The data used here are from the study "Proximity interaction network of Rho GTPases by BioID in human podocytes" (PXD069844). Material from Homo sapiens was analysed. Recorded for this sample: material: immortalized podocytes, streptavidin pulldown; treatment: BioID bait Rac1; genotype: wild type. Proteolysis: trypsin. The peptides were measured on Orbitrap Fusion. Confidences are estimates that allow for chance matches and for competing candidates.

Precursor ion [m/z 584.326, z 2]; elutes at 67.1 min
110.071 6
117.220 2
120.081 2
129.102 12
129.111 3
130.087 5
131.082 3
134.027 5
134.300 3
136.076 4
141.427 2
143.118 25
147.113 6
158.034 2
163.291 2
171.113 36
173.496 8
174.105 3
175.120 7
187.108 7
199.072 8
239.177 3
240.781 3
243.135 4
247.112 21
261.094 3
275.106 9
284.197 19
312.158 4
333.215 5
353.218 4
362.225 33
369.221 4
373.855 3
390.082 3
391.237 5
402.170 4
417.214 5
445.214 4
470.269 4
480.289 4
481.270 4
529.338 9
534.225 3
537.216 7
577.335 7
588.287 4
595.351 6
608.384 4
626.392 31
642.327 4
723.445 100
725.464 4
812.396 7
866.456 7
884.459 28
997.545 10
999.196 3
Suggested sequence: AVLC[Carboxymethyl]PPPVK[Carboxymethyl]K
Match probability: 0.75
Matched peaks:
* 723.445 = y6
* 171.113 = b2
* 362.225 = y6^2
* 626.392 = y5
* 884.459 = y7
* 143.118 = a2
* 247.112 = int LC[Carboxymethyl]-CO
* 284.197 = b3
* 129.102 = y1-H2O
* 997.545 = y8
* 275.106 = int LC[Carboxymethyl]
* 529.338 = y4
* 577.335 = int PPPVK[Carboxymethyl]
* 147.113 = y1
* 130.087 = y1-NH3
* 333.215 = y2
* 391.237 = int PPPV
* 445.214 = b4